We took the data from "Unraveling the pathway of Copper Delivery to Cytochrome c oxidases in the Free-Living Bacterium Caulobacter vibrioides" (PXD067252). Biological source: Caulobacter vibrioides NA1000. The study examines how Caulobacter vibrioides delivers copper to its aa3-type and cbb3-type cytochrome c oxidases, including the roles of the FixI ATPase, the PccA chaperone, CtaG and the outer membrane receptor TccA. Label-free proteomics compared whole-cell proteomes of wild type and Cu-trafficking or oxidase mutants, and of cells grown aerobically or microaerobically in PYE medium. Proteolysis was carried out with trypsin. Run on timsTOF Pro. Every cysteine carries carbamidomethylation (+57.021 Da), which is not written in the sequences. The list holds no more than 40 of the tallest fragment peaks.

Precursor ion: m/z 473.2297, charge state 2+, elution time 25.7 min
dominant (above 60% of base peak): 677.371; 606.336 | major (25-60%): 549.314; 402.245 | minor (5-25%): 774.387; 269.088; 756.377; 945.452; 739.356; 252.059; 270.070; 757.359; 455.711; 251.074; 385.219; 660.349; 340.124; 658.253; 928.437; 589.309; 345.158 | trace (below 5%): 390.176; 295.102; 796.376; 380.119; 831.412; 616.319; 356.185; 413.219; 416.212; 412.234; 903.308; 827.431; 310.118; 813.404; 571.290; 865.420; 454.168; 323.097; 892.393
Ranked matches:
- D(-18.01)GNAGFNIR | 85%
PTMs: dehydration on D1
Error: -1.7 ppm
Matched intensity: 75%
Backbone bonds with an ion: 5 of 8
Protein match: TonB-dependent outer membrane channel HutA (hutA, A0A0H3CA06)
Location: 102-110
Species: Caulobacter vibrioides
Order not fixed by the main ion series: D1-N3, I8-R9
Annotation:
251.074 → b3-H2O
252.059 → b3-NH3
269.088 → b3
323.097 → b4-NH3
340.124 → b4
380.119 → b5-NH3
385.219 → y3-NH3
390.176 → internal-NAGF
402.245 → y3
416.212 → y8-NH3²⁺
549.314 → y4
589.309 → y5-NH3
606.336 → y5
658.253 → b7
660.349 → y6-NH3
677.371 → y6
774.387 → y7-NH3
831.412 → y8-NH3
945.452 → p